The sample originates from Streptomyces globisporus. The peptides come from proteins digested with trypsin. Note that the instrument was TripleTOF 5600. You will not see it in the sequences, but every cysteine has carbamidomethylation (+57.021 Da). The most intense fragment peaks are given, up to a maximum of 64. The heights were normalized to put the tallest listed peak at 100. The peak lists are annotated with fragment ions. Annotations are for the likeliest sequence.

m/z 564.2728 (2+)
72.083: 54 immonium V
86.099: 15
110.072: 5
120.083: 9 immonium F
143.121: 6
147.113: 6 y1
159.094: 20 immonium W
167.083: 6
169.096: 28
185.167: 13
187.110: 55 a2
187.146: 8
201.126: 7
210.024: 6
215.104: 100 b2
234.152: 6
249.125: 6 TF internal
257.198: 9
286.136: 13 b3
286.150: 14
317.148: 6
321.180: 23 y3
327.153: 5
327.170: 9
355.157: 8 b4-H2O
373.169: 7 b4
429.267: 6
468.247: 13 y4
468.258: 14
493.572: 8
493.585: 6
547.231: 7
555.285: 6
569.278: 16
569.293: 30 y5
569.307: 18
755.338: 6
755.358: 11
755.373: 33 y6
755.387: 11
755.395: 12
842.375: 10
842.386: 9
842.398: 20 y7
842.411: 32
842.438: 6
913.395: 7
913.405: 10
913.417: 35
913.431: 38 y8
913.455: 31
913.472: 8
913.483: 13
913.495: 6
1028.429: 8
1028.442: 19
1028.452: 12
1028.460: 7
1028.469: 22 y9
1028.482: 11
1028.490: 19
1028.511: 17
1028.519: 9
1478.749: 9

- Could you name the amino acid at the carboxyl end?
  Lysine, symbol K.

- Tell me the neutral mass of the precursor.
  The m/z less the proton mass (1.00728), all multiplied by 2, is 1126.531 Da.

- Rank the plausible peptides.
  VDASWTFSSK
Match probability: 99%

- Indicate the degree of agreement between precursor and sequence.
  Error in ppm: +1.4 (calculated m/z 564.2720).

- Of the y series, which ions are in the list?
  y1, y3, y4, y5, y6, y7, y8 and y9.

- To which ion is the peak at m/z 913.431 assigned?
  Ion y8 is the peak at m/z 913.431: the last 8 residues (ASWTFSSK), charge 1+.

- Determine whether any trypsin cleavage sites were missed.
  Zero missed sites.